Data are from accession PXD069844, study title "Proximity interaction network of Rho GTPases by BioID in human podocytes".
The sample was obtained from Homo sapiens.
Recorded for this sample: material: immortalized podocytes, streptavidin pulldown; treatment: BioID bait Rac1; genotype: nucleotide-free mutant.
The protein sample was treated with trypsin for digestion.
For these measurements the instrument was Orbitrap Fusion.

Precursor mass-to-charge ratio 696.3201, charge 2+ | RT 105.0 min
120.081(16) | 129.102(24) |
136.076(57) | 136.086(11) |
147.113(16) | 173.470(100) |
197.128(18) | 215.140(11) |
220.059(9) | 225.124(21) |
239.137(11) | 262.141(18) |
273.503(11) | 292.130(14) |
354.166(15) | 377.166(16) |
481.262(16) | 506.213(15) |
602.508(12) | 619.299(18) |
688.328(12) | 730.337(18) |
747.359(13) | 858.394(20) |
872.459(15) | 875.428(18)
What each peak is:
136.076	Imm-Y
129.102	y1-18
225.124	b2
858.394	y7-17
875.428	y7
619.299	y5
262.141	y2
730.337	y6-17
197.128	a2
147.113	y1
377.166	y3
354.166	b3
506.213	y4
292.130	int(YQ)
747.359	y6
Sequence: [-17.0265]-QLEYQQLEDDK
Match probability: 99%
PTMs: cyclisation to pyroglutamate on the N-terminus | Precursor mass error: +0.3 ppm | Share of listed intensity explained: 58% | Cleavages seen: 9 of 10 | Protein's organism: Homo sapiens